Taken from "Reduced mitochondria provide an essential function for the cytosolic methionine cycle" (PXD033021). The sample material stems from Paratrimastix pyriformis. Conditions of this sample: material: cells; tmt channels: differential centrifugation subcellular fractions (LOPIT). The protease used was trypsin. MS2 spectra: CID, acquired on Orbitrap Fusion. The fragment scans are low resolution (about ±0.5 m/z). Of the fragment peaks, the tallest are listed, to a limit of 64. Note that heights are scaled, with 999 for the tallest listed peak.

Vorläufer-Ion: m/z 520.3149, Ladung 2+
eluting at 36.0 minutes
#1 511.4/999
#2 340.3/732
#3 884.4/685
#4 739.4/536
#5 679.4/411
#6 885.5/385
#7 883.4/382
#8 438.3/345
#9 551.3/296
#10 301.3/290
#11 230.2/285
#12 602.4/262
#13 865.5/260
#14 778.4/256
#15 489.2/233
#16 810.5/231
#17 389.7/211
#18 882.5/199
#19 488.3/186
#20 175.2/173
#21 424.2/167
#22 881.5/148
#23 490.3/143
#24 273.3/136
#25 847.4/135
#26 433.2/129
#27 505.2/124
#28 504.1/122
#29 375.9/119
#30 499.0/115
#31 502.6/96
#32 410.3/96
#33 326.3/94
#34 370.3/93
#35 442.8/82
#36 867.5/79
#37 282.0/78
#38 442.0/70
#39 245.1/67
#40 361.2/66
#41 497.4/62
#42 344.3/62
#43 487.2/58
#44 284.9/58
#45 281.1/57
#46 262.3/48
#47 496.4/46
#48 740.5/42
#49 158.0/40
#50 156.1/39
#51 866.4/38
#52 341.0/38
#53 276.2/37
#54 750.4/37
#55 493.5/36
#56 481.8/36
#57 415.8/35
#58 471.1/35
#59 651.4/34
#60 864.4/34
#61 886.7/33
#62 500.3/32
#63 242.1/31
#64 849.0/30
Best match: [TMT6plex]-AHLQVSR (0.99)
PTMs: a TMT 6/10/11-plex tag on the N-terminus | Error: +1.5 ppm | Explained intensity: 56% | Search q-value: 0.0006 | Measured neutral mass: 1038.615 Da | Order not shown by the fragments: none
Interpreted peaks: 158.0 y1-NH3; 175.2 y1; 273.3 a1; 301.3 b1; 340.3 b4++; 344.3 y3-NH3; 361.2 y3; 370.3 y6++; 389.7 b5++; 410.3 a2; 433.2 b6++; 438.3 b2; 489.2 y4; 511.4 parent-H2O++; 551.3 b3; 602.4 y5; 651.4 a4; 679.4 b4; 739.4 y6; 740.5 y6 isotope; 750.4 a5; 778.4 b5; 847.4 b6-H2O; 865.5 b6; 866.4 b6 isotope